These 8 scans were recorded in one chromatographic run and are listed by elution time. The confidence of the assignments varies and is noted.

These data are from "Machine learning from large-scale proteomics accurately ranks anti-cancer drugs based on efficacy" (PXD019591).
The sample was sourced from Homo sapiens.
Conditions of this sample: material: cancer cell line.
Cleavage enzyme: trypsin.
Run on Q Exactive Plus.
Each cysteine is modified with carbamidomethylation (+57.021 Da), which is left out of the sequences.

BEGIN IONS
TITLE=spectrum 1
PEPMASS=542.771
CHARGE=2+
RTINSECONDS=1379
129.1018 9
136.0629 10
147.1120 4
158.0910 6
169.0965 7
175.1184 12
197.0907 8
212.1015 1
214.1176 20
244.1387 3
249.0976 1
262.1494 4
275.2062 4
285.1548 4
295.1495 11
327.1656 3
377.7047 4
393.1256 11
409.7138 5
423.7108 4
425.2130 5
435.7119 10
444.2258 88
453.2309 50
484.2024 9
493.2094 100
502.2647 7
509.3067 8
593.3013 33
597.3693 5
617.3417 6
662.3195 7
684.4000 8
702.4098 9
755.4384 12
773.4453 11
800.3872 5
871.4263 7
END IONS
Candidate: VNAS(ph)ASSLKK
Match probability: 30%
Alternative assignments: VNASASS(ph)LKK (30%); VNASAS(ph)SLKK (25%)
Positional isomers that this scan does not fully resolve.
Neutral mass: 1083.527 Da
Peak identities (top candidate):
| m/z | ion |
|---|---|
| 129.1018 | y1-H2O |
| 147.1120 | y1 |
| 197.0907 | b2-NH3 |
| 214.1176 | b2 |
| 275.2062 | y2 |
| 285.1548 | b3 |
| 425.2130 | b5-H3PO4 |
| 702.4098 | y7-H3PO4 |
| 773.4453 | y8-H3PO4 |
| 800.3872 | y7 |
| 871.4263 | y8 |

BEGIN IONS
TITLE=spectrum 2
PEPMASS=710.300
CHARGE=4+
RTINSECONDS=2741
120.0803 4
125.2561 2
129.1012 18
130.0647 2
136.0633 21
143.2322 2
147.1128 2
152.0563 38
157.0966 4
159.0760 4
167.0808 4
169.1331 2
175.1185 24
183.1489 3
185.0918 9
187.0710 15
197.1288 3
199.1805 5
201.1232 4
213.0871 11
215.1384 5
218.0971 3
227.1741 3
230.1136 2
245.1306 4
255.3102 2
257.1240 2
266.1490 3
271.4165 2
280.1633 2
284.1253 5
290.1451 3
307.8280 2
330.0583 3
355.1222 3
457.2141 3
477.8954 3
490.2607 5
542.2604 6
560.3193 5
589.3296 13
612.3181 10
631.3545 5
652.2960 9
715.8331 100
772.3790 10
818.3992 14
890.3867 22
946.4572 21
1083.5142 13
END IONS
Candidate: ADAPDAGAQS(ph)DSELPSYHQNDVSLDR
Match probability: 50%
Alternative assignments: ADAPDAGAQSDS(ph)ELPSYHQNDVSLDR (35%)
Positional isomers that this scan does not fully resolve.
Neutral mass: 2837.171 Da
Peak identities (top candidate):
| m/z | ion |
|---|---|
| 157.0966 | internal PS-CO |
| 159.0760 | a2 |
| 167.0808 | internal PS-H2O |
| 175.1185 | y1 |
| 185.0918 | internal PS |
| 187.0710 | b2 |
| 201.1232 | internal SL |
| 213.0871 | internal PD |
| 230.1136 | a3 |
| 257.1240 | internal GAQ |
| 284.1253 | internal DAP |
| 290.1451 | y2 |
| 490.2607 | y4 |
| 542.2604 | y9²⁺ |
| 589.3296 | y5 |
| 715.8331 | y12²⁺ |
| 772.3790 | y13²⁺ |
| 818.3992 | y7 |
| 946.4572 | y8 |
| 1083.5142 | y9 |

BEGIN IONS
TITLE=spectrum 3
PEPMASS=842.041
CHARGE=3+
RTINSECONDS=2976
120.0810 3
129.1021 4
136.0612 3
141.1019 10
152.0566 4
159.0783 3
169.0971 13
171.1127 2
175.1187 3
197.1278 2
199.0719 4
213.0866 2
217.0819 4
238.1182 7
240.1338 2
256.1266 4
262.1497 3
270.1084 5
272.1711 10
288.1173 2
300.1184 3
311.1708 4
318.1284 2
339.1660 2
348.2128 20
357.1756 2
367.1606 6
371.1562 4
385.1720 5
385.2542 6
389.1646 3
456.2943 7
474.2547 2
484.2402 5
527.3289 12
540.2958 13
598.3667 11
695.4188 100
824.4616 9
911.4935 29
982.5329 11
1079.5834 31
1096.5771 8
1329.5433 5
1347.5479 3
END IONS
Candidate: ASETLSGTGS(ph)EEDTPASEPAAALPR
Match probability: 30%
Alternative assignments: ASETLS(ph)GTGSEEDTPASEPAAALPR (25%); ASETLSGTGSEEDT(ph)PASEPAAALPR (20%); ASETLSGT(ph)GSEEDTPASEPAAALPR (15%)
Positional isomers that this scan does not fully resolve.
Neutral mass: 2523.101 Da
Peak identities (top candidate):
| m/z | ion |
|---|---|
| 141.1019 | internal PA-CO |
| 159.0783 | b2 |
| 169.0971 | internal PA |
| 175.1187 | y1 |
| 199.0719 | internal SE-H2O |
| 217.0819 | internal SE |
| 238.1182 | internal PAS-H2O |
| 240.1338 | internal PAA |
| 256.1266 | internal PAS |
| 270.1084 | b3-H2O |
| 272.1711 | y2 |
| 288.1173 | b3 |
| 300.1184 | internal SET-H2O |
| 311.1708 | internal PAAA |
| 318.1284 | internal SET |
| 348.2128 | y7²⁺ |
| 357.1756 | internal TPAS |
| 371.1562 | b4-H2O |
| 385.1720 | internal DTPA |
| 385.2542 | y3 |
| 389.1646 | b4 |
| 456.2943 | y4 |
| 484.2402 | b5-H2O |
| 527.3289 | y5 |
| 540.2958 | y11²⁺ |
| 598.3667 | y6 |
| 695.4188 | y7 |
| 824.4616 | y8 |
| 911.4935 | y9 |
| 982.5329 | y10 |
| 1079.5834 | y11 |
| 1347.5479 | b14-H3PO4 |

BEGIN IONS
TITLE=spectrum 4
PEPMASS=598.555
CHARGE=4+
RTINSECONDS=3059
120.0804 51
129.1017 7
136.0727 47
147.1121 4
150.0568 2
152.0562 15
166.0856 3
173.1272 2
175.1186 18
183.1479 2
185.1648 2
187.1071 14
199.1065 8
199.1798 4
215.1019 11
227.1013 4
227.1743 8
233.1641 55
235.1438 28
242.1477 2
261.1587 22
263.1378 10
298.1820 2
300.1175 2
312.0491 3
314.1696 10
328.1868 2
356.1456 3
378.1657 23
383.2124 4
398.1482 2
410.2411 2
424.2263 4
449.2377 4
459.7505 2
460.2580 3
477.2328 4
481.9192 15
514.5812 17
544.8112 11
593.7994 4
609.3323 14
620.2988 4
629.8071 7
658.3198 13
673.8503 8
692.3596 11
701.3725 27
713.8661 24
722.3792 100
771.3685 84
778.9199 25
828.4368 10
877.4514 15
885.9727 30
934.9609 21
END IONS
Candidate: FIYVDVLPEEAVGHARPS(ph)RR
Match probability: 99%
Alternative assignments: -
PTMs: phosphorylation on S18
Formula: C104H164N31O32P
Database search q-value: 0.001
Neutral mass: 2390.191 Da
Residues the ladder does not order: F1-I2, V6-L7, P8-E9, A11-R19
Peak identities:
| m/z | ion |
|---|---|
| 120.0804 | F immonium |
| 136.0727 | Y immonium |
| 175.1186 | y1 |
| 187.1071 | internal VD-CO |
| 199.1065 | internal PE-CO |
| 215.1019 | internal VD |
| 227.1013 | internal PE |
| 233.1641 | a2 |
| 235.1438 | internal YV-CO |
| 261.1587 | b2 |
| 263.1378 | internal YV |
| 314.1696 | internal VDV |
| 328.1868 | internal DVL |
| 356.1456 | internal PEE |
| 378.1657 | internal YVD |
| 424.2263 | b3 |
| 477.2328 | internal YVDV |
| 514.5812 | y13³⁺ |
| 544.8112 | y10-H3PO4²⁺ |
| 593.7994 | y10²⁺ |
| 609.3323 | y11-H3PO4²⁺ |
| 620.2988 | b5-H2O |
| 658.3198 | y11²⁺ |
| 673.8503 | y12-H3PO4²⁺ |
| 722.3792 | y13-H3PO4²⁺ |
| 771.3685 | y13²⁺ |
| 778.9199 | y14-H3PO4²⁺ |
| 877.4514 | y15²⁺ |
| 885.9727 | y16-H3PO4²⁺ |
| 934.9609 | y16²⁺ |

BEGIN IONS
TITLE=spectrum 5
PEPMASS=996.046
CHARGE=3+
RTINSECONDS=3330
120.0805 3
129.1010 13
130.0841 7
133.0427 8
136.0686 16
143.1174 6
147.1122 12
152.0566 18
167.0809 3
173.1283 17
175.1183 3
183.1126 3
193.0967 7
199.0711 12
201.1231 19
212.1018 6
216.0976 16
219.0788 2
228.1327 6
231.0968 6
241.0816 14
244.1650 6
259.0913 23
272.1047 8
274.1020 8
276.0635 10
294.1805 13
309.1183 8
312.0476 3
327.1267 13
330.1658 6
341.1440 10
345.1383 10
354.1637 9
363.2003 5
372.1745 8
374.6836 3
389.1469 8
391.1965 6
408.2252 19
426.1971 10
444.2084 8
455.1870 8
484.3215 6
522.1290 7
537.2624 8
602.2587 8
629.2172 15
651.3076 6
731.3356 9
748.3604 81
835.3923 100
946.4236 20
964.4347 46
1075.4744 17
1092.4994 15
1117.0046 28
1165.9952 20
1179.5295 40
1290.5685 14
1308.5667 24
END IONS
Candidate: EEICDMDSSEAMS(ph)LESQESPNENFK
Match probability: 45%
Alternative assignments: EEICDMDS(ph)SEAMSLESQESPNENFK (25%); EEICDMDSS(ph)EAMSLESQESPNENFK (25%)
Positional isomers that this scan does not fully resolve.
Neutral mass: 2985.116 Da
Peak identities (top candidate):
| m/z | ion |
|---|---|
| 120.0805 | F immonium |
| 129.1010 | y1-H2O |
| 130.0841 | y1-NH3 |
| 133.0427 | C(cam) immonium |
| 147.1122 | y1 |
| 212.1018 | internal PN |
| 216.0976 | internal SQ |
| 231.0968 | a2 |
| 241.0816 | b2-H2O |
| 259.0913 | b2 |
| 276.0635 | internal CD |
| 294.1805 | y2 |
| 327.1267 | internal ESQ-H2O |
| 330.1658 | internal LES |
| 341.1440 | internal PNE |
| 345.1383 | internal ESQ |
| 354.1637 | b3-H2O |
| 372.1745 | b3 |
| 374.6836 | y6²⁺ |
| 389.1469 | internal ICD |
| 391.1965 | y3-NH3 |
| 408.2252 | y3 |
| 455.1870 | internal PNEN |
| 522.1290 | internal CDMD |
| 537.2624 | y4 |
| 602.2587 | internal PNENF |
| 629.2172 | b5-H2O |
| 651.3076 | y5 |
| 731.3356 | y6-NH3 |
| 748.3604 | y6 |
| 835.3923 | y7 |
| 946.4236 | y8-H2O |
| 964.4347 | y8 |
| 1075.4744 | y9-NH3 |
| 1092.4994 | y9 |
| 1179.5295 | y10 |
| 1308.5667 | y11 |

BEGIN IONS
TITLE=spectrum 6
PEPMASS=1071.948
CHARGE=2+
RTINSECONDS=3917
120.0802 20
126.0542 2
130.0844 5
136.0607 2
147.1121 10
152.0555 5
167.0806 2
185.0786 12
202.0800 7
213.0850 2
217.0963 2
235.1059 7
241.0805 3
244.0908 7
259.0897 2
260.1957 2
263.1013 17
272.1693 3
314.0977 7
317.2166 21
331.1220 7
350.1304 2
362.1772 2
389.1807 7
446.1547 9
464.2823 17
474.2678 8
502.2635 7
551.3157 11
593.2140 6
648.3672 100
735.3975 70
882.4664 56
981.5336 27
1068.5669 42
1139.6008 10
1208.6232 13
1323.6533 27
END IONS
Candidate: FDSNEEDS(ph)ASVFSPSFGLK
Match probability: 99%
Alternative assignments: -
PTMs: phosphorylation on S8
Formula: C91H132N21O37P
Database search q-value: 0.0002
Neutral mass: 2141.881 Da
Residues the ladder does not order: F1-D2, N4-E5, E6-S8
Peak identities:
| m/z | ion |
|---|---|
| 120.0802 | F immonium |
| 130.0844 | y1-NH3 |
| 147.1121 | y1 |
| 202.0800 | internal SN |
| 235.1059 | a2 |
| 241.0805 | internal EE-H2O |
| 244.0908 | internal NE |
| 259.0897 | internal EE |
| 260.1957 | y2 |
| 263.1013 | b2 |
| 317.2166 | y3 |
| 331.1220 | internal SNE |
| 350.1304 | b3 |
| 389.1807 | internal PSFG |
| 464.2823 | y4 |
| 502.2635 | internal PSFGL |
| 551.3157 | y5 |
| 593.2140 | b5 |
| 648.3672 | y6 |
| 735.3975 | y7 |
| 882.4664 | y8 |
| 981.5336 | y9 |
| 1068.5669 | y10 |
| 1139.6008 | y11 |
| 1208.6232 | y12-H3PO4 |
| 1323.6533 | y13-H3PO4 |

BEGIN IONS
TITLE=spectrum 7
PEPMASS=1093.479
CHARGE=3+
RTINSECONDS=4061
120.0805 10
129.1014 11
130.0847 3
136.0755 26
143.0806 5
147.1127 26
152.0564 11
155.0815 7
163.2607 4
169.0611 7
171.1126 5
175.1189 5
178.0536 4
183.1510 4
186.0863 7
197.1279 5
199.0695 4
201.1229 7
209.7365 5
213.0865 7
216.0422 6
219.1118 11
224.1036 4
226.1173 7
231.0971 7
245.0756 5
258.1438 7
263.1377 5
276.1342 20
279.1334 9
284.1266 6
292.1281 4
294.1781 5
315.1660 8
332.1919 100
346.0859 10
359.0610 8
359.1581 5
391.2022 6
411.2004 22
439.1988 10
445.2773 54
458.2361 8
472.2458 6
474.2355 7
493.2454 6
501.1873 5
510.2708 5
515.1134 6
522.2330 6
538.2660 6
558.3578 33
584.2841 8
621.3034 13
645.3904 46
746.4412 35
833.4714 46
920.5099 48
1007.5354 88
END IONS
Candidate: FAGYVTS(ph)IAATELEDDDDDYSSSTSLLGQK
Match probability: 45%
Alternative assignments: FAGYVTSIAAT(ph)ELEDDDDDYSSSTSLLGQK (20%); FAGYVT(ph)SIAATELEDDDDDYSSSTSLLGQK (20%)
Positional isomers that this scan does not fully resolve.
Neutral mass: 3277.415 Da
Peak identities (top candidate):
| m/z | ion |
|---|---|
| 120.0805 | F immonium |
| 129.1014 | y1-H2O |
| 130.0847 | y1-NH3 |
| 136.0755 | Y immonium |
| 143.0806 | internal AA |
| 147.1127 | y1 |
| 171.1126 | internal LG |
| 186.0863 | internal GQ |
| 201.1229 | internal VT |
| 213.0865 | internal TE-H2O |
| 219.1118 | b2 |
| 231.0971 | internal TE |
| 245.0756 | internal ED |
| 258.1438 | y2-NH3 |
| 263.1377 | internal YV |
| 276.1342 | b3 |
| 292.1281 | internal AGY |
| 315.1660 | y3-NH3 |
| 332.1919 | y3 |
| 346.0859 | internal DDD |
| 411.2004 | a4 |
| 439.1988 | b4 |
| 445.2773 | y4 |
| 510.2708 | a5 |
| 538.2660 | b5 |
| 558.3578 | y5 |
| 621.3034 | b6-H2O |
| 645.3904 | y6 |
| 746.4412 | y7 |
| 833.4714 | y8 |
| 920.5099 | y9 |
| 1007.5354 | y10 |

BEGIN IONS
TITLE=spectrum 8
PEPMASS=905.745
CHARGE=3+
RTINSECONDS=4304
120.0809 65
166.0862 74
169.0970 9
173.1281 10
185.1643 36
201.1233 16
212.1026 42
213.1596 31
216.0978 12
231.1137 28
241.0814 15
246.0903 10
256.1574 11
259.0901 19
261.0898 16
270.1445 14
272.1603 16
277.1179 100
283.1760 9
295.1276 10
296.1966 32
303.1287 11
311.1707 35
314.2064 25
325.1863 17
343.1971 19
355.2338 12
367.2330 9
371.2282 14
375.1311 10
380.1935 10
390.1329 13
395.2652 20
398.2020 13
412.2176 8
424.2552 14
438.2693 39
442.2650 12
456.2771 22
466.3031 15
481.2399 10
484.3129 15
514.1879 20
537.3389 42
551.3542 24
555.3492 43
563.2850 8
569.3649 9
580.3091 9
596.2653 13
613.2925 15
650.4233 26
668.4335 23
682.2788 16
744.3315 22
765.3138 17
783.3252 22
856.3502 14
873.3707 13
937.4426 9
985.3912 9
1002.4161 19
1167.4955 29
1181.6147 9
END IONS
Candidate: IVTVAAISQDSNPAT(ph)PNVSTNMEEF
Match probability: 50%
Alternative assignments: IVTVAAISQDS(ph)NPATPNVSTNMEEF (30%)
Positional isomers that this scan does not fully resolve.
Neutral mass: 2714.213 Da
Peak identities (top candidate):
| m/z | ion |
|---|---|
| 120.0809 | F immonium |
| 166.0862 | y1 |
| 169.0970 | internal PA |
| 173.1281 | internal VT-CO |
| 185.1643 | a2 |
| 201.1233 | internal VT |
| 212.1026 | internal NP |
| 213.1596 | b2 |
| 216.0978 | internal SQ |
| 241.0814 | internal EE-H2O |
| 246.0903 | internal NM |
| 259.0901 | internal EE |
| 261.0898 | internal ME |
| 272.1603 | internal TVA |
| 277.1179 | y2-H2O |
| 295.1276 | y2 |
| 296.1966 | b3-H2O |
| 303.1287 | internal STN |
| 311.1707 | internal PNV |
| 314.2064 | b3 |
| 343.1971 | internal TVAA |
| 355.2338 | internal VAAI |
| 371.2282 | internal VTVA |
| 375.1311 | internal NME |
| 390.1329 | internal MEE |
| 395.2652 | b4-H2O |
| 398.2020 | internal PNVS |
| 466.3031 | b5-H2O |
| 484.3129 | b5 |
| 537.3389 | b6-H2O |
| 555.3492 | b6 |
| 613.2925 | internal PNVSTN |
| 650.4233 | b7-H2O |
| 668.4335 | b7 |
| 1167.4955 | y10 |
| 1181.6147 | b12-H2O |